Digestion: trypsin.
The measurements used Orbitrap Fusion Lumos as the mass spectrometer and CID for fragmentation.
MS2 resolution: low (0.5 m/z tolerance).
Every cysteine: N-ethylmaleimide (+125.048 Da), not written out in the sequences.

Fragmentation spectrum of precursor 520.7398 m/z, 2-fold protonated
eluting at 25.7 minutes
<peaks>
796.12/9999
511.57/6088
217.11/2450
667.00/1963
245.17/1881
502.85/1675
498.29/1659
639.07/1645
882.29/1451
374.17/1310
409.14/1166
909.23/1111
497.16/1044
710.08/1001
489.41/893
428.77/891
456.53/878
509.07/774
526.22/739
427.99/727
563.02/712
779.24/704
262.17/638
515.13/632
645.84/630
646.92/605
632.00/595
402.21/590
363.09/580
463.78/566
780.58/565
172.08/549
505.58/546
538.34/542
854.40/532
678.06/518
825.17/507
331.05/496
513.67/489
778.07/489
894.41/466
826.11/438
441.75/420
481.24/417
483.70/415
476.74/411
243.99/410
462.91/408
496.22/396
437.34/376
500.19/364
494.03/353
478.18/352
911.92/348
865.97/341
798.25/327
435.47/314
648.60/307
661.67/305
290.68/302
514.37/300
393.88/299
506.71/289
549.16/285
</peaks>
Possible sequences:
1. MLEEEFSR [almost certain]
Modified residues: none | Theoretical neutral mass: 1039.4644 Da | Backbone bonds with an ion: 5 of 7 | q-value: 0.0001
Explained peaks:
| m/z | ion |
|---|---|
| 796.12 | y6 |
| 511.57 | precursor-H2O 2+ |
| 217.11 | a2 |
| 667.00 | y5 |
| 245.17 | b2 |
| 374.17 | b3 |
| 409.14 | y3 |
| 909.23 | y7 |
| 262.17 | y2 |